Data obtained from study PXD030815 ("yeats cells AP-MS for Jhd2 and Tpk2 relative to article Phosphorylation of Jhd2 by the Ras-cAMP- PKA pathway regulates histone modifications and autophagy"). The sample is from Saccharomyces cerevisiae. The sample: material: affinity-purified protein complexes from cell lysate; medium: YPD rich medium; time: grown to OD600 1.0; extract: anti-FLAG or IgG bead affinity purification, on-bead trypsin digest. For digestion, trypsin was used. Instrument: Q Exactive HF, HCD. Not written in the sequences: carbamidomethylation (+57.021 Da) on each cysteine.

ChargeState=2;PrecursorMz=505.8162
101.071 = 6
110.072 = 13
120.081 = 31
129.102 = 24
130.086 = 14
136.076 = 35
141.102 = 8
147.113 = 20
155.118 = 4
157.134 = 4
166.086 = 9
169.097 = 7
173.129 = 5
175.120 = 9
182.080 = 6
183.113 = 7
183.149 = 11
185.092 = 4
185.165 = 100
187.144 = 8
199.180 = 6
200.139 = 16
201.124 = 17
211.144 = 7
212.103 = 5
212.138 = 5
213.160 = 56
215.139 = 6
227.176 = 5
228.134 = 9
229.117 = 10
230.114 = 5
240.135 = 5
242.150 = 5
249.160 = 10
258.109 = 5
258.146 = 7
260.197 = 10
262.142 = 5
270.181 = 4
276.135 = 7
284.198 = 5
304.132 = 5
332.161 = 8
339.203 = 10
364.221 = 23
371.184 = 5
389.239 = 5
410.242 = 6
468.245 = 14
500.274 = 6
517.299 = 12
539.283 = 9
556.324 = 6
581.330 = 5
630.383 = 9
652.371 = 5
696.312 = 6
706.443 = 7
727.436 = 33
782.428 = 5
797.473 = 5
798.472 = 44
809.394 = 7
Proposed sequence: VIAPIQELK
How sure: very high
Modifications: none
Bond coverage: 7 of 8
Organism: Saccharomyces cerevisiae
Peak assignments: 101.071 -> imm. Q | 129.102 -> y(1)-H2O | 130.086 -> y(1)-NH3 | 141.102 -> internal AP-CO | 147.113 -> y(1) | 169.097 -> internal AP | 183.149 -> internal PI-CO | 185.165 -> a(2) | 211.144 -> internal PI | 213.160 -> b(2) | 230.114 -> internal QE-CO | 242.150 -> internal IQ | 258.109 -> internal QE | 260.197 -> y(2) | 284.198 -> b(3) | 339.203 -> internal PIQ | 364.221 -> y(6)++ | 389.239 -> y(3) | 410.242 -> internal APIQ | 468.245 -> internal PIQE | 500.274 -> y(4)-NH3 | 517.299 -> y(4) | 581.330 -> internal PIQEL | 630.383 -> y(5) | 727.436 -> y(6) | 798.472 -> y(7)